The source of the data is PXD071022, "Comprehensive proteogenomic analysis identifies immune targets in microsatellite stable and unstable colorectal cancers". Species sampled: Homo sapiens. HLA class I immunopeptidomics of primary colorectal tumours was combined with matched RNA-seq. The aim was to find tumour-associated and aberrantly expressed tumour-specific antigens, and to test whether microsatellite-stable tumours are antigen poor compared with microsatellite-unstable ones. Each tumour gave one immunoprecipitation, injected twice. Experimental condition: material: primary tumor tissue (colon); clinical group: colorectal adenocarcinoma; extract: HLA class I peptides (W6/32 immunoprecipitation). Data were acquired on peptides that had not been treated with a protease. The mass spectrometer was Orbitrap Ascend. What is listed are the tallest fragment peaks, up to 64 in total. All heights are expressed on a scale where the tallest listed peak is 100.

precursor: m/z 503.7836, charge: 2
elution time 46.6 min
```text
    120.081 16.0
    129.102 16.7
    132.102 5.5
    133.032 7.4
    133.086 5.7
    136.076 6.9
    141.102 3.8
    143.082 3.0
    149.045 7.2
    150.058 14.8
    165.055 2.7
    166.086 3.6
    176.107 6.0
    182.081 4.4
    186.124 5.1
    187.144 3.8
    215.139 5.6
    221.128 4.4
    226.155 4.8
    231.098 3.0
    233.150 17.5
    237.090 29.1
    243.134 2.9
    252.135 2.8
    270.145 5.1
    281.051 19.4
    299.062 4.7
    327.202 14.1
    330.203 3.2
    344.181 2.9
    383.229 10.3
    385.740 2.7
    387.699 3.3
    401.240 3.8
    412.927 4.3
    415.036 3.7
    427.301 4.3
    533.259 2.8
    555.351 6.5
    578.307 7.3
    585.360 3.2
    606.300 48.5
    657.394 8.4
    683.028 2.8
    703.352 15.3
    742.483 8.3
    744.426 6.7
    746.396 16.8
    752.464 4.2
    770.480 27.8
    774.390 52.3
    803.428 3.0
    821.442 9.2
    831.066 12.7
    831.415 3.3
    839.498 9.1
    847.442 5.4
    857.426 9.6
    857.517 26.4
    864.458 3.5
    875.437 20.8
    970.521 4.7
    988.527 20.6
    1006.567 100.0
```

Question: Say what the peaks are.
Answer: 150.06 is y1+; 186.12 is b2+; 237.09 is y2+; 344.18 is internal LTE; 385.74 is b7++; 427.30 is b4+; 657.39 is b6+; 742.48 is a7+; 752.46 is b7-H2O+; 770.48 is b7+; 803.43 is y7-H2O+; 821.44 is y7+; 839.50 is b8-H2O+; 857.52 is b8+; 1006.57 is parent+

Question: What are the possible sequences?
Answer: GKKLTELSM [very strong, 99%]

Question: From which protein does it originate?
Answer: Mitochondrial import inner membrane translocase subunit Tim10 (TIMM10, P62072), residues 66 to 74.

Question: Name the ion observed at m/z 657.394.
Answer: mz=657.394; ion=b6+; description=the first 6 residues (GKKLTE), charge 1+